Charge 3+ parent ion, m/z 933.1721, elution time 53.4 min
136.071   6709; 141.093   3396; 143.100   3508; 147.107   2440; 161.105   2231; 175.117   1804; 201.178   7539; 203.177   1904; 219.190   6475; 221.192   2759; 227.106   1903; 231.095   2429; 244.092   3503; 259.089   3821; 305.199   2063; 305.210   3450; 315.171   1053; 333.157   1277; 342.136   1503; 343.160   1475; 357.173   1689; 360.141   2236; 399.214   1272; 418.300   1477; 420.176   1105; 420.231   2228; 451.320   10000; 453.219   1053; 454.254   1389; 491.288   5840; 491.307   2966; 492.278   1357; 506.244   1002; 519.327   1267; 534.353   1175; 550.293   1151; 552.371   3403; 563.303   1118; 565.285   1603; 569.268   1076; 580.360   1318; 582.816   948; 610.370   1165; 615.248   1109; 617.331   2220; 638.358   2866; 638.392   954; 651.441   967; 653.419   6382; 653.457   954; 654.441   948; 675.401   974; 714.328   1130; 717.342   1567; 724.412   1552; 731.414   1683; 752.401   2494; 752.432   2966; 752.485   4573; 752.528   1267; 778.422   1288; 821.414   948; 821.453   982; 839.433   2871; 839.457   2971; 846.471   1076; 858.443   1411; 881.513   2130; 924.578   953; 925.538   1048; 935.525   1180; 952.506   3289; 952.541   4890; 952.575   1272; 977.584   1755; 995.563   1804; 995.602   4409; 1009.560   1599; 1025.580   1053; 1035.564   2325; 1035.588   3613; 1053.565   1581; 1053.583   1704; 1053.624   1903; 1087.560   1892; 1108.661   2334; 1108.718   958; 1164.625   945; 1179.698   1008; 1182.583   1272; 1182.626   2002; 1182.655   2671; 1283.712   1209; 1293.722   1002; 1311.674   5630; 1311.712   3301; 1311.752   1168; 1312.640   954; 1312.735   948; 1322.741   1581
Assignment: [iTRAQ8plex]-WFNSITEEYGSAINEVTTK[iTRAQ8plex] - firm, 99%
Modifications: an iTRAQ 8-plex tag on the N-terminus and an iTRAQ 8-plex tag on K19
Chemical formula: C112[13C]14H193N29[15N]2O40
Calculated monoisotopic mass: 2796.4431 Da
Precursor error: +18.3 ppm
Matched intensity: 32%
Bonds covered: 16 of 18
Precursor neutral mass: 2796.494 Da
Order not fixed by the main ion series: Y9-S11
Labelled peaks: 343.16 is int NEV; 360.14 is int TEE; 451.32 is y1; 491.29 is b1; 534.35 is y2-H2O; 552.37 is y2; 610.37 is a2; 638.36 is b2; 653.42 is y3; 724.41 is a3; 752.40 is b3; 752.49 is y4; 821.41 is b4-H2O; 839.43 is b4; 881.51 is y5; 952.51 is b5; 995.56 is y6; 1025.58 is a6; 1035.56 is b6-H2O; 1053.57 is b6; 1108.66 is y7; 1179.70 is y8; 1182.63 is b7; 1311.67 is b8

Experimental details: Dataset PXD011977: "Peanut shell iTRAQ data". This one is from Arachis hypogaea. Conditions of this sample: run type: fraction series; material: shell; extract: high-pH reversed-phase peptide fraction; itraq channels: mixed treatment conditions. Protease: trypsin. Run on TripleTOF 5600.